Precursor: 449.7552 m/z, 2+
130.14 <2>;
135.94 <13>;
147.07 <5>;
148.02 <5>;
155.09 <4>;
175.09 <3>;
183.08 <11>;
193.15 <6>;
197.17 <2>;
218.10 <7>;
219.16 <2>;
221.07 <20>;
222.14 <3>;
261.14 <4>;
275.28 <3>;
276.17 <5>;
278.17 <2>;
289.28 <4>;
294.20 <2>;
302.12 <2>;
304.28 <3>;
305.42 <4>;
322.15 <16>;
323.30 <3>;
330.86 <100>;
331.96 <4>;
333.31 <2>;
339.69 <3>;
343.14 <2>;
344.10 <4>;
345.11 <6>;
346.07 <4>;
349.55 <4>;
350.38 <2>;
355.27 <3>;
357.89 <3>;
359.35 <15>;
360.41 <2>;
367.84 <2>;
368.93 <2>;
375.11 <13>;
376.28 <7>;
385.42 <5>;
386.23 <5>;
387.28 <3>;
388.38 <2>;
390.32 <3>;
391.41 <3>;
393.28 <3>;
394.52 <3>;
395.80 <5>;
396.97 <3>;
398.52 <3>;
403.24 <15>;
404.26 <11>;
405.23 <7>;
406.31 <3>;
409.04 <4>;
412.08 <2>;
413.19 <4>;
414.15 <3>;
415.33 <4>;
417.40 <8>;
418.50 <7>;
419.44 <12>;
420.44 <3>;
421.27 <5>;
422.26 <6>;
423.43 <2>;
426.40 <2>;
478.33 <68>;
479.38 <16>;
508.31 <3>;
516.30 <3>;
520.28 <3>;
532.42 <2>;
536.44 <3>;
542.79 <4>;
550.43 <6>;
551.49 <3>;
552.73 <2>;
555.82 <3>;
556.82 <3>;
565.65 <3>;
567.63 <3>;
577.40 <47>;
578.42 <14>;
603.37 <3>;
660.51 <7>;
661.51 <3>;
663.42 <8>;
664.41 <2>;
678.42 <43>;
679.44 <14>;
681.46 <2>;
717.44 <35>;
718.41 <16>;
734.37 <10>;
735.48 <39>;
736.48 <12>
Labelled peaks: y1+ = 147.07 | y2+ = 218.10 | y4+ = 478.33 | y5+ = 577.40 | y6+ = 678.42 | y7+ = 735.48 | b2+ = 221.07 | b3+ = 322.15 | b4+ = 421.27 | b6+ = 681.46 | y1-NH3+ = 130.14 | y6-H2O++ = 330.86 | y7-H2O++ = 359.35 | b4-H2O+ = 403.24 | b6-H2O+ = 663.42 | b7-H2O+ = 734.37 | a2+ = 193.15 | a3+ = 294.20 | y4+ 13C = 479.38 | y5+ 13C = 578.42 | b6-H2O+ 13C = 664.41 | y6+ 13C = 679.44 | y7+ 13C = 736.48
Plausible peptides: {"YGTVFLAK": "99%"}
Elemental formula: C44H67N9O11 | Theoretical neutral mass: 897.4960 Da | Precursor mass error: -0.2 ppm | Explained intensity: 57% | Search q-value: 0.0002 | Protein: Squalene monooxygenase (TCDM_04105, V5BRL1) | Species: Trypanosoma cruzi | Measured neutral mass: 897.496 Da

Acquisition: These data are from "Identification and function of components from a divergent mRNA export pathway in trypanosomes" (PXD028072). The origin of the sample is Trypanosoma cruzi Dm28c. The sample: strain: Dm28c; genotype: wild type. Cleaved with trypsin. Source instrument: LTQ Orbitrap XL ETD. Fragment tolerance: 0.5 m/z.